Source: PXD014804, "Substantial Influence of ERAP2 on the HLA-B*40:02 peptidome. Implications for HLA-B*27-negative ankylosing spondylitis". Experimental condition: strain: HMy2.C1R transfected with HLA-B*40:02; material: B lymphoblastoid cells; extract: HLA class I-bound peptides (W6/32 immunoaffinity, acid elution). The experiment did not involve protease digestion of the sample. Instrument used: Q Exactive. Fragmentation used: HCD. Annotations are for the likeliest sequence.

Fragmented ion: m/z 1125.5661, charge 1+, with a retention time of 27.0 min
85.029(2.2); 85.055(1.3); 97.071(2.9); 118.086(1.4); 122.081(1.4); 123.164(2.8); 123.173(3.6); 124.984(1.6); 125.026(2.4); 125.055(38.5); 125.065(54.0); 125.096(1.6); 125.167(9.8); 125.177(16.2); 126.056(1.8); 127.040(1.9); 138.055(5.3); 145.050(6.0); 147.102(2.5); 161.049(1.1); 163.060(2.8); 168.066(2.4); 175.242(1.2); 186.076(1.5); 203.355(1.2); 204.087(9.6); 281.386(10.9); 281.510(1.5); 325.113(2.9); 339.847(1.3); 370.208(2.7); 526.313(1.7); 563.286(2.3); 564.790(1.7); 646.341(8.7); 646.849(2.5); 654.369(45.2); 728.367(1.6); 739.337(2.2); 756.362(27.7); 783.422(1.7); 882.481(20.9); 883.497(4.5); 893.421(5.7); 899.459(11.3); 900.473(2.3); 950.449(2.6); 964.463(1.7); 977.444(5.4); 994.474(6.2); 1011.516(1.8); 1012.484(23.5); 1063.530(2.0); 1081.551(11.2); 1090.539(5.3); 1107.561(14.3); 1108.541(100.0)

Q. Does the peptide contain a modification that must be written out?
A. None to report.

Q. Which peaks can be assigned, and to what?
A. y3 (370.21), y4 (526.31), y5 (654.37), y6 (783.42), y7 (882.48), y8 (1011.52), b6 (756.36), b7 (893.42), b8 (994.47), b6-NH3 (739.34), b8-NH3 (977.44), a6 (728.37), parent-H2O (1107.56), parent-NH3 (1108.54)

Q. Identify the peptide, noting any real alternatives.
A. NEVEQRHTL
How sure: secure, 99%